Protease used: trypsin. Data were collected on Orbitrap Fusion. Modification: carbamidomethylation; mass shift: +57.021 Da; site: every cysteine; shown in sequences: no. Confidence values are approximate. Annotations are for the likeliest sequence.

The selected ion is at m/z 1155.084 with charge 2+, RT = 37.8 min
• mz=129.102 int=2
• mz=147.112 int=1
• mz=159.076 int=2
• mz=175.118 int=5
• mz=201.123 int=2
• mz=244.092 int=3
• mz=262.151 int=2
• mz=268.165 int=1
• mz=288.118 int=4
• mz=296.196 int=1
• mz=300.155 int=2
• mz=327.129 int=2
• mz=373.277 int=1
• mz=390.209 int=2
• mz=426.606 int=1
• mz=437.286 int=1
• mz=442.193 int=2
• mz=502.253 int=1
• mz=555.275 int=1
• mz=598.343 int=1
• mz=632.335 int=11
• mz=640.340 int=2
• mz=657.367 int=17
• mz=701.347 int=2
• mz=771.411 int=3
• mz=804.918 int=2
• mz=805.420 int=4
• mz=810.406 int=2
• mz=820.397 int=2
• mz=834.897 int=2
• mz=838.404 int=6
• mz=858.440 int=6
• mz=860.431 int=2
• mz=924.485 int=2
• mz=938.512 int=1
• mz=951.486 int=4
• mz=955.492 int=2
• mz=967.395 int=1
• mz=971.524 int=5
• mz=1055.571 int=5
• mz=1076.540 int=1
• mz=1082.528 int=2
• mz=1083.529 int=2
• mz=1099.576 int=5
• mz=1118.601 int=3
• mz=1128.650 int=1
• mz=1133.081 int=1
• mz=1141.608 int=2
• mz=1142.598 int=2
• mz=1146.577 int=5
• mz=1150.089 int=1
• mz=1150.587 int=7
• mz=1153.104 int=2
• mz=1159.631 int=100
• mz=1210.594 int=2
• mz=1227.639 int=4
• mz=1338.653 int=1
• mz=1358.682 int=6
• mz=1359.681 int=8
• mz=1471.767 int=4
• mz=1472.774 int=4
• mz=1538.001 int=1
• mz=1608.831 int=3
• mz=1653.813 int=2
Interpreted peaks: 159.076 -> b2 | 175.118 -> y1 | 262.151 -> y2 | 268.165 -> int(PGL) | 288.118 -> b3 | 300.155 -> int(GEI) | 390.209 -> y3 | 502.253 -> b5 | 555.275 -> b6-H2O | 640.340 -> y6-NH3 | 657.367 -> y6 | 701.347 -> b7 | 771.411 -> y7 | 804.918 -> y14++ | 810.406 -> a8 | 820.397 -> b8-H2O | 838.404 -> b8 | 858.440 -> y8 | 860.431 -> y15-NH3++ | 951.486 -> b9 | 971.524 -> y9 | 1082.528 -> b10 | 1083.529 -> b10 isotope | 1099.576 -> y10 | 1146.577 -> p-NH3++ | 1210.594 -> b11 | 1227.639 -> y11 | 1338.653 -> b12 | 1358.682 -> y12 | 1359.681 -> y12 isotope | 1471.767 -> y13 | 1472.774 -> y13 isotope | 1608.831 -> y14
Best hit: TGEITAQHLMQQLSNPGLQSR, probability 99%
Mods: none; Chemical formula: C96H161N31O33S; Calculated monoisotopic mass: 2308.1594 Da; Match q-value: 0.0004; Precursor neutral mass: 2308.153 Da